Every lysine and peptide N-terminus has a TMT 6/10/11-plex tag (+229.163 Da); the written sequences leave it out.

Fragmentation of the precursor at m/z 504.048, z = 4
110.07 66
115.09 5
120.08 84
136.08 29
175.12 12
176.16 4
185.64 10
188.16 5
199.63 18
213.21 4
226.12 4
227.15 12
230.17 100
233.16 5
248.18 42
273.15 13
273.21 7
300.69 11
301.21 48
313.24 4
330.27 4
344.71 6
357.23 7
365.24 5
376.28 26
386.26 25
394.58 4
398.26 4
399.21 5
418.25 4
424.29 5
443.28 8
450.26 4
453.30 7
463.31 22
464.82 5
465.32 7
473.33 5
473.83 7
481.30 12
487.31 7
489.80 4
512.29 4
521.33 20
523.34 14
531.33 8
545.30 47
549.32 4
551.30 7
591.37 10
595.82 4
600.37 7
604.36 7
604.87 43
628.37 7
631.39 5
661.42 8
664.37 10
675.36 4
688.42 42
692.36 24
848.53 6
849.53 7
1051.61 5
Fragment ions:
* 120.08 = imm(F)
* 136.08 = imm(Y)
* 226.12 = int(PQ)
* 230.17 = tag ion
* 273.21 = a1
* 301.21 = b1
* 344.71 = y4++
* 376.28 = y1
* 398.26 = b2
* 463.31 = y2
* 481.30 = b3-CH4SO
* 521.33 = int(YK)
* 523.34 = y5++
* 545.30 = b3
* 591.37 = y3
* 604.87 = y6++
* 628.37 = b4-CH4SO
* 661.42 = y7++
* 664.37 = a4
* 688.42 = y4
* 692.36 = b4
Proposed peptides: {"APM(ox)FIYKPQSK": "confident, 99%"}
Intensity explained: 59%
Cleavages seen: 10 of 10
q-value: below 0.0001
Stretches of unproven order: none

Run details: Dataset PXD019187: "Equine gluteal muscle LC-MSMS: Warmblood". The sample was prepared from Equus caballus. Recorded for this sample: strain: Warmblood; material: gluteus medius muscle; mixed groups: myofibrillar myopathy and control horses in one TMT10 set; extract: RIPA buffer protein extract, tryptic peptides. Cleavage enzyme: trypsin. Analysis was carried out on Q Exactive HF.